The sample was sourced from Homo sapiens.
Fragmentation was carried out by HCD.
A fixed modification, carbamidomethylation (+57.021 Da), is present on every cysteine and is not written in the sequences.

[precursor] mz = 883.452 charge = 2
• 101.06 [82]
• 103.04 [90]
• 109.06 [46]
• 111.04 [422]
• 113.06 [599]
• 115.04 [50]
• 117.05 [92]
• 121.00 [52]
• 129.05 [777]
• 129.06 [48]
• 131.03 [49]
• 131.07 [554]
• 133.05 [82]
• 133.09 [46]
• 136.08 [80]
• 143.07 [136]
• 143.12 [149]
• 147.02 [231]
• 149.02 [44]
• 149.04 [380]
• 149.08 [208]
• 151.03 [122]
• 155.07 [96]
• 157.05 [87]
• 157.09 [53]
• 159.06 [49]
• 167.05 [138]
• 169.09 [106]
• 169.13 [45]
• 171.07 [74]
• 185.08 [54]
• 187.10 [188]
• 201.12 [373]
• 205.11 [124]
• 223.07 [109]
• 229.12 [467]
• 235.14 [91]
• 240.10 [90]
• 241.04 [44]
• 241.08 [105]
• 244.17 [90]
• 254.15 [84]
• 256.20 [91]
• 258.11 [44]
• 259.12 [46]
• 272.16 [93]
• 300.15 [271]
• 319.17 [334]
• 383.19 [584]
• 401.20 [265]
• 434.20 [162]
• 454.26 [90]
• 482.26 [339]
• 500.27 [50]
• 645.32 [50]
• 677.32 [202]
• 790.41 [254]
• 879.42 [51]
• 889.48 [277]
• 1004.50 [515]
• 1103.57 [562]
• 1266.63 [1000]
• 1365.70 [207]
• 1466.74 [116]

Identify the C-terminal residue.
It is aspartate (D).

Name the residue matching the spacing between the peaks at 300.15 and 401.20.
Subtraction gives 101.05, which matches the residue mass of threonine (T) (101.05).

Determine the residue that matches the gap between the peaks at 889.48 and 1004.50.
The spacing comes out at 115.02. That corresponds to aspartate (D), residue mass 115.03.

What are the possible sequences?
DLATVYVDVLKDSGRD [almost certain]

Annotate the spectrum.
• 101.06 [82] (unknown)
• 103.04 [90] (unknown)
• 109.06 [46] (unknown)
• 111.04 [422] (unknown)
• 113.06 [599] (unknown)
• 115.04 [50] (unknown)
• 117.05 [92] (unknown)
• 121.00 [52] (unknown)
• 129.05 [777] (unknown)
• 129.06 [48] (unknown)
• 131.03 [49] (unknown)
• 131.07 [554] (unknown)
• 133.05 [82] (unknown)
• 133.09 [46] (unknown)
• 136.08 [80] (Y immonium)
• 143.07 [136] (unknown)
• 143.12 [149] (unknown)
• 147.02 [231] (unknown)
• 149.02 [44] (unknown)
• 149.04 [380] (unknown)
• 149.08 [208] (unknown)
• 151.03 [122] (unknown)
• 155.07 [96] (unknown)
• 157.05 [87] (unknown)
• 157.09 [53] (unknown)
• 159.06 [49] (unknown)
• 167.05 [138] (unknown)
• 169.09 [106] (unknown)
• 169.13 [45] (unknown)
• 171.07 [74] (unknown)
• 185.08 [54] (unknown)
• 187.10 [188] (unknown)
• 201.12 [373] (a2)
• 205.11 [124] (unknown)
• 223.07 [109] (unknown)
• 229.12 [467] (b2)
• 235.14 [91] (unknown)
• 240.10 [90] (unknown)
• 241.04 [44] (unknown)
• 241.08 [105] (unknown)
• 244.17 [90] (unknown)
• 254.15 [84] (unknown)
• 256.20 [91] (unknown)
• 258.11 [44] (unknown)
• 259.12 [46] (unknown)
• 272.16 [93] (a3)
• 300.15 [271] (b3)
• 319.17 [334] (unknown)
• 383.19 [584] (b4-H2O)
• 401.20 [265] (b4)
• 434.20 [162] (y4)
• 454.26 [90] (unknown)
• 482.26 [339] (b5-H2O)
• 500.27 [50] (b5)
• 645.32 [50] (b6-H2O)
• 677.32 [202] (y6)
• 790.41 [254] (y7)
• 879.42 [51] (unknown)
• 889.48 [277] (y8)
• 1004.50 [515] (y9)
• 1103.57 [562] (y10)
• 1266.63 [1000] (y11)
• 1365.70 [207] (y12)
• 1466.74 [116] (y13)

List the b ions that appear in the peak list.
b2, b3, b4 and b5.

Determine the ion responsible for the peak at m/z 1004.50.
m/z 1004.50 is y9: the last 9 residues (DVLKDSGRD), charge 1+.

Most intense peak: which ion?
The peak at m/z 1266.63 is y11: the last 11 residues (YVDVLKDSGRD), charge 1+.

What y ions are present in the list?
y4, y6, y7, y8, y9, y10, y11, y12 and y13.